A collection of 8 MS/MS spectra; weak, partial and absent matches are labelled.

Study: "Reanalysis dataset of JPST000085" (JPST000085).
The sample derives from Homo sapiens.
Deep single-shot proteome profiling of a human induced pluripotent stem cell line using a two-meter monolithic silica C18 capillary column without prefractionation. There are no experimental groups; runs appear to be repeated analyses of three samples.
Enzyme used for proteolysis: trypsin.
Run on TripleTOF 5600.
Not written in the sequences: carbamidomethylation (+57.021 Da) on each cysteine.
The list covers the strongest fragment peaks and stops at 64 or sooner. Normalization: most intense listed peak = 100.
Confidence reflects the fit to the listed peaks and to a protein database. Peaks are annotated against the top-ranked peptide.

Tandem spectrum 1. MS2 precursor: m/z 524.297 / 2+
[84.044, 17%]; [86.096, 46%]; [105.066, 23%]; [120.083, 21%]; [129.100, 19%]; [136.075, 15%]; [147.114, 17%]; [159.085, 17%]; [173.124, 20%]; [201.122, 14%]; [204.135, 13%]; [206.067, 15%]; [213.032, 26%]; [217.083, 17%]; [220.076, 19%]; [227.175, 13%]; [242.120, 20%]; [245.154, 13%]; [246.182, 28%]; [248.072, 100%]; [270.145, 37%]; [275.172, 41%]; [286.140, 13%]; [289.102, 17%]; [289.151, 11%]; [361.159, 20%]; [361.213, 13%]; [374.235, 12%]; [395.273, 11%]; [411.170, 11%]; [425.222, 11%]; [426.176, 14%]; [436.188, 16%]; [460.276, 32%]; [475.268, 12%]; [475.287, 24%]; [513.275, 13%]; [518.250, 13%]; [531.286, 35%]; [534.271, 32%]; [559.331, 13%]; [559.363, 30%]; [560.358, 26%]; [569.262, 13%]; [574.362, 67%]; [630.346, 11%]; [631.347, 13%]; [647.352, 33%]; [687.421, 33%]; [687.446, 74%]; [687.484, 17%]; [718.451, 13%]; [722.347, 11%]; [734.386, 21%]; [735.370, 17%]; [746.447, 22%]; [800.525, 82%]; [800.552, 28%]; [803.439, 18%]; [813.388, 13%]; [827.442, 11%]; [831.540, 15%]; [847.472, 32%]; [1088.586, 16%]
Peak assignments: 147.114 is y1 +K, 204.135 is y2 +G, 275.172 is y3 +A, 475.287 is y5 +SI, 574.362 is y6 +V, 687.446 is y7 +L, 800.525 is y8 +I, 248.072 is b2 +SC, 361.159 is b3 +I, 220.076 is a2, 86.096 is Imm-L/I
Ranking:
#1 SCILVSIAGK: very strong, 99%
PTMs: only the fixed ones
Calculated monoisotopic mass: 1046.5794 Da
Precursor neutral mass: 1046.579 Da
Order taken from the database: S1-C2, S6-I7

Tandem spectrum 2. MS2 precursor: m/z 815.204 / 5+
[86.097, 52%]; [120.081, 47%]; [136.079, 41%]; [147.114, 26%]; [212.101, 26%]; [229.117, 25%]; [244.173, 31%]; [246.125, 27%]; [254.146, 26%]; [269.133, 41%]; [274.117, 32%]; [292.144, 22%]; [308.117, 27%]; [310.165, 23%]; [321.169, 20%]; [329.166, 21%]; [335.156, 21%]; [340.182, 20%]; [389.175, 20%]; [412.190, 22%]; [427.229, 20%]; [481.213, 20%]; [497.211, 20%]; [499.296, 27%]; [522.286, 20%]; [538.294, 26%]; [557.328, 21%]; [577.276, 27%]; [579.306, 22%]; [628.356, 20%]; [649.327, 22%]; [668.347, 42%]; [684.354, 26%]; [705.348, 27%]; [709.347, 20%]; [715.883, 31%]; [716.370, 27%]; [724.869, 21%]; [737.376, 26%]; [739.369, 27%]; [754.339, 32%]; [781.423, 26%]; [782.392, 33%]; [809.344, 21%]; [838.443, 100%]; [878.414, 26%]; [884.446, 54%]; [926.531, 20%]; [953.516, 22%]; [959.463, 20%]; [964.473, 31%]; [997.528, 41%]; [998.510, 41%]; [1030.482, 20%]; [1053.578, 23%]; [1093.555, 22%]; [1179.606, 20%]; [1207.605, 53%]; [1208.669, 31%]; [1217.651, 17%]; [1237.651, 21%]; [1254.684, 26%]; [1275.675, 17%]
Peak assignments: 147.114 is y1 +K, 499.296 is y9++, 579.306 is y10++ +C, 709.347 is y12++ +YP, 1030.482 is y26+++, 724.869 is b13++, 781.423 is b14++ +I, 838.443 is b15++ +N, 1237.651 is y11-NH3, 705.348 is b7-H2O, 1093.555 is b10-H2O, 716.370 is b13-NH3++, 86.097 is Imm-L/I, 120.081 is Imm-F
Ranking:
#1 HAEGQLSFIQHSLINPEIFCFADYPCHTVATDILK: weak, 60%
#2 something unlisted: weak, 40%
Precursor neutral mass: 4070.984 Da

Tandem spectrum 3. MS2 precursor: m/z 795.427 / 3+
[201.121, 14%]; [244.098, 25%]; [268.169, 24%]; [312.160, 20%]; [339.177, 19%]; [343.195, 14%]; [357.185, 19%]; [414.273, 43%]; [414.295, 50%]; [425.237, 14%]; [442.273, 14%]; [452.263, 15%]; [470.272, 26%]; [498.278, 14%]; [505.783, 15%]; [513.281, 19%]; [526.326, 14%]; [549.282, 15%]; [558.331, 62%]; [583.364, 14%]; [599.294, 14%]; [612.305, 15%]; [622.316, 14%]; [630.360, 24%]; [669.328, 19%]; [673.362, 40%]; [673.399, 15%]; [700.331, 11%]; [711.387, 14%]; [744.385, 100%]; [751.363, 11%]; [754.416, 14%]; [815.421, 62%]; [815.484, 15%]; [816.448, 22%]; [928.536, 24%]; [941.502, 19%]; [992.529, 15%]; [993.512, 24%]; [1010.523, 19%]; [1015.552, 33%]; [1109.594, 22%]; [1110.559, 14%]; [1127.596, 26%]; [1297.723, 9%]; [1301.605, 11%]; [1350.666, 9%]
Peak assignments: 414.273 is y4, 558.331 is y6 +GS, 673.362 is y7 +D, 744.385 is y8 +A, 815.421 is y9 +A, 1015.552 is y11 +SL, 244.098 is b2 +EN, 357.185 is b3 +L, 470.272 is b4 +I, 941.502 is b8, 1127.596 is b10 +SV, 1010.523 is b9-H2O, 1109.594 is b10-H2O, 1110.559 is b10-NH3, 268.169 is PGL internal
Ranking:
#1 ENLILQETSVIESLAADGSPGLK: strong, 90%
PTMs: none
Calculated monoisotopic mass: 2383.2482 Da
Precursor neutral mass: 2383.259 Da
Order taken from the database: E1-N2, L5-T8, S9-V10, I11-E12, S13-L14, G18-S19, P20-K23

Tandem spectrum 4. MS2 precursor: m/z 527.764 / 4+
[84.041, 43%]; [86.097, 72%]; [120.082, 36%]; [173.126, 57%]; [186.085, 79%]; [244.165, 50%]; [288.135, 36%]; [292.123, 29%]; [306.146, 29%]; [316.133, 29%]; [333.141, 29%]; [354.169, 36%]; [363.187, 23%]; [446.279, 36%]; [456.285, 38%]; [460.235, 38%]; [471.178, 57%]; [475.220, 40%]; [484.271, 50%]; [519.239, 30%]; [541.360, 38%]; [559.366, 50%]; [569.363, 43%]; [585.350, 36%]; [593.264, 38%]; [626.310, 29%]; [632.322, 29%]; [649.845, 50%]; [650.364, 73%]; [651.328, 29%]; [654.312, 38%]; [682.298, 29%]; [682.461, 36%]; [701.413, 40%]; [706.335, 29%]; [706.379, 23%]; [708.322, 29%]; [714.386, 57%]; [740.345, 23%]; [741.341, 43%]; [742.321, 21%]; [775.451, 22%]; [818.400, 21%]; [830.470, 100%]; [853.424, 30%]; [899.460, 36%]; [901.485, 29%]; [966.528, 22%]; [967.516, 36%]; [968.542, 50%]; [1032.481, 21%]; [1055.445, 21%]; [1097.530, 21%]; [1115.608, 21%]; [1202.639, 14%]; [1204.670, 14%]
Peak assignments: 446.279 is y4, 559.366 is y5 +L, 830.470 is y8 +GVD, 967.516 is y9 +H, 484.271 is y9++, 649.845 is y12++ +PSF, 186.085 is b2 +AN, 519.239 is b4 +FW, 682.298 is b5 +Y, 316.133 is b3-NH3, 86.097 is Imm-L/I, 120.082 is Imm-F
Ranking:
#1 ANFWYQPSFHGVDLSALR: strong, 90%
PTMs: none
Calculated monoisotopic mass: 2107.0276 Da
Precursor neutral mass: 2107.027 Da
Order taken from the database: A1-N2, F3-W4, P7-F9, G11-D13, S15-R18

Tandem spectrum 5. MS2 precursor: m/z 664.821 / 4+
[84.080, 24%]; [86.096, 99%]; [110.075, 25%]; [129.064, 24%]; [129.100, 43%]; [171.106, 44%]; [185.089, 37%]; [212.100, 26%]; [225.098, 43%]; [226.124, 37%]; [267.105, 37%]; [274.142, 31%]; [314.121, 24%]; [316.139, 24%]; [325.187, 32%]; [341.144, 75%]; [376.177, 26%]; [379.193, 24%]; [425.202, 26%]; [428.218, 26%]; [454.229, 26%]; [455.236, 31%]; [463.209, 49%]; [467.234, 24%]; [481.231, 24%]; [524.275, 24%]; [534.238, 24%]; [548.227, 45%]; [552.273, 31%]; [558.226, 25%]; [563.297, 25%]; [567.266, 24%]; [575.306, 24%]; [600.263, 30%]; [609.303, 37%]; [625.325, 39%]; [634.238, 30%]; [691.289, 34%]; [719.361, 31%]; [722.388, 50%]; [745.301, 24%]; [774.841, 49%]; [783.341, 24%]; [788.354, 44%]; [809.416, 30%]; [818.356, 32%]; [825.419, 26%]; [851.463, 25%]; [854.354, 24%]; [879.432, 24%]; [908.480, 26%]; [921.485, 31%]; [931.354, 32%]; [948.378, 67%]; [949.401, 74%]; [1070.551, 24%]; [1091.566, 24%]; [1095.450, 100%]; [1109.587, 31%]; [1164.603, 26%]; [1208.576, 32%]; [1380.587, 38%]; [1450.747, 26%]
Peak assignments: 376.177 is y3 +DNK, 463.209 is y4 +S, 600.263 is y5 +H, 788.354 is y7 +TS, 948.378 is y8 +C, 1095.450 is y9 +F, 548.227 is y9++, 1380.587 is y12 +GDL, 774.841 is y14++ +PA, 818.356 is y15++ +S, 722.388 is b7, 129.100 is y1-H2O, 931.354 is y8-NH3, 325.187 is b4-H2O, 341.144 is PAGD internal, 454.229 is PAGDL internal, 84.080 is Imm-K-NH3, 86.096 is Imm-L/I
Ranking:
#1 LGATIEHISVSPAGDLFCTSHSDNK: strong, 90%
PTMs: only the fixed ones
Calculated monoisotopic mass: 2655.2599 Da
Precursor neutral mass: 2655.255 Da
Order taken from the database: L1-H7, I8-V10, P12-A13, G14-L16, T19-S20, D23-K25

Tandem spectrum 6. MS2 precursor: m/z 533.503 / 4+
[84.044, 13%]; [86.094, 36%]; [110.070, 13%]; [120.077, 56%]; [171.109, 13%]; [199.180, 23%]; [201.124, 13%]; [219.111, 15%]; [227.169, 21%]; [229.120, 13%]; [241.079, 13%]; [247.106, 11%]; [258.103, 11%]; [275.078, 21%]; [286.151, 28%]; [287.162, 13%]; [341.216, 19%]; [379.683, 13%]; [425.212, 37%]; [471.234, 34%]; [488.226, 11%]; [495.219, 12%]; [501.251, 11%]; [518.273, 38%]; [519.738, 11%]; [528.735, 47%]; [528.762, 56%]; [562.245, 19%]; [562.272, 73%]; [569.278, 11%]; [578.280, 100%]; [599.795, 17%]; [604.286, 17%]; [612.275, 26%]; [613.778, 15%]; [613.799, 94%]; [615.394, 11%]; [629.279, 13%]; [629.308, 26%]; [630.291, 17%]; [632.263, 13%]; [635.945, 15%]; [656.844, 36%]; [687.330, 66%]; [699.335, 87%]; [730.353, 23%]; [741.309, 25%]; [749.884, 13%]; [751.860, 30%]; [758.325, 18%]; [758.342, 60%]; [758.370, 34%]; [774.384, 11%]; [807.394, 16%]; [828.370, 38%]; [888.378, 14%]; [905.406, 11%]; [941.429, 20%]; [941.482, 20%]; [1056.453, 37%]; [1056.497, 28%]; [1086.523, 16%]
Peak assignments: 425.212 is y3 +SYR, 562.272 is y4 +H, 699.335 is y5 +H, 828.370 is y6 +E, 471.234 is y7++ +L, 1056.497 is y8 +D, 578.280 is y9++ +V, 613.799 is y10++ +A, 687.330 is y11++ +F, 751.860 is y12++ +E, 341.216 is b3 +LLN, 501.251 is b4 +C, 629.308 is b5 +Q, 758.342 is b6 +E, 905.406 is b7 +F, 519.738 is y8-H2O++, 569.278 is y9-H2O++, 612.275 is b5-NH3, 888.378 is b7-NH3, 199.180 is a2, 730.353 is a6, 201.124 is DL-CO internal, 219.111 is FA internal, 229.120 is DL internal, 495.219 is DLEH internal, 84.044 is Imm-E-H2O, 86.094 is Imm-L/I, 110.070 is Imm-H
Ranking:
#1 LLNCQEFAVDLEHHSYR: very strong, 99%
PTMs: only the fixed ones
Calculated monoisotopic mass: 2129.9953 Da
Precursor neutral mass: 2129.983 Da
Order taken from the database: L1-N3, S15-R17

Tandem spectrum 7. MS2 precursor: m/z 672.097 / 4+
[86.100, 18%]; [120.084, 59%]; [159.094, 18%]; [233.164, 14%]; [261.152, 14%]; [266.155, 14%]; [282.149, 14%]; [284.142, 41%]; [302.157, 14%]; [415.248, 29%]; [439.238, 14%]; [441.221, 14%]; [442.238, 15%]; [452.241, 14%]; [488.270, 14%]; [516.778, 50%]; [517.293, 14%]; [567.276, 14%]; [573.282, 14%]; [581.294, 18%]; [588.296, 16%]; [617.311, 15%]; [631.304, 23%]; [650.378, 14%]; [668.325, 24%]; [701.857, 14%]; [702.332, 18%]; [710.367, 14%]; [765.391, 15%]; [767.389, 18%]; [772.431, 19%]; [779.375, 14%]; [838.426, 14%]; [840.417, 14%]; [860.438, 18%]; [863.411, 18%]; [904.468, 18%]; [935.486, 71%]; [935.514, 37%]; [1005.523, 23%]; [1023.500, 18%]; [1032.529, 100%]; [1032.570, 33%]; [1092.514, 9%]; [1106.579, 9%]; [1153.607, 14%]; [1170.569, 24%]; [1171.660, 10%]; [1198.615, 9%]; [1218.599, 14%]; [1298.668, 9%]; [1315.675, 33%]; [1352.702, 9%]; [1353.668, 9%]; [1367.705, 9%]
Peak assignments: 452.241 is y4, 567.276 is y5 +D, 284.142 is y5++, 668.325 is y6 +T, 767.389 is y7 +V, 838.426 is y8 +A, 935.486 is y9 +P, 1032.529 is y10 +P, 516.778 is y10++, 1218.599 is y11 +W, 1315.675 is y12 +P, 701.857 is y13++ +S, 1023.500 is b10, 1170.569 is b11 +F, 1005.523 is b10-H2O, 1352.702 is b13-H2O, 233.164 is a2, 581.294 is PPAVTD internal, 159.094 is Imm-W
Ranking:
#1 LFTAPTFTGSFLSPWPPAVTDASFK: very strong, 99%
PTMs: none
Calculated monoisotopic mass: 2684.3526 Da
Precursor neutral mass: 2684.359 Da
Order taken from the database: L1-S10, A22-K25

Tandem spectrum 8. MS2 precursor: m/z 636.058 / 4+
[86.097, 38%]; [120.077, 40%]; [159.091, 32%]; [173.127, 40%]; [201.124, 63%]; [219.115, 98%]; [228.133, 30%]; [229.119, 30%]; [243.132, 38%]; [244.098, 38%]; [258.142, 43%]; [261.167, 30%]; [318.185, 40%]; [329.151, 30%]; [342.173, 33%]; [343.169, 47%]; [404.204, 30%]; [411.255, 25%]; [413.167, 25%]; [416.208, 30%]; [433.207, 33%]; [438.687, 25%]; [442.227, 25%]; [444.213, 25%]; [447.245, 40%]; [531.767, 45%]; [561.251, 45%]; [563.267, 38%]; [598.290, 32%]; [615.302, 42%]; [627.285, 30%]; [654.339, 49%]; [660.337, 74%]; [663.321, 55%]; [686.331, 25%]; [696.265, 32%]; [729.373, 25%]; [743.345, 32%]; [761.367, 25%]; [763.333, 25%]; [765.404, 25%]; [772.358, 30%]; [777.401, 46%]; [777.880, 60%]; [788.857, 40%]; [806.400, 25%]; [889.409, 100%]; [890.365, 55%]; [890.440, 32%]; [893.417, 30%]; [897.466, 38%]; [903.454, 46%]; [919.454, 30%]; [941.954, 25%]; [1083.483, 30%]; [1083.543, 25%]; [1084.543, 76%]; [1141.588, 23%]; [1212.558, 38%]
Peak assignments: 1083.543 is y8, 1212.558 is y9 +E, 663.321 is y10++ +L, 219.115 is b2 +FA, 318.185 is b3 +V, 660.337 is b6 +QDV, 889.409 is b8 +ND, 258.142 is y2-NH3, 765.404 is y6-NH3, 1084.543 is b10-NH3, 86.097 is Imm-L/I, 159.091 is Imm-W
Ranking:
#1 FAVQDVNDVLDLEWDQHLEQK: strong, 90%
PTMs: none
Calculated monoisotopic mass: 2540.2183 Da
Precursor neutral mass: 2540.203 Da
Order taken from the database: F1-A2, Q4-V6, N7-D8, V9-D11, W14-K21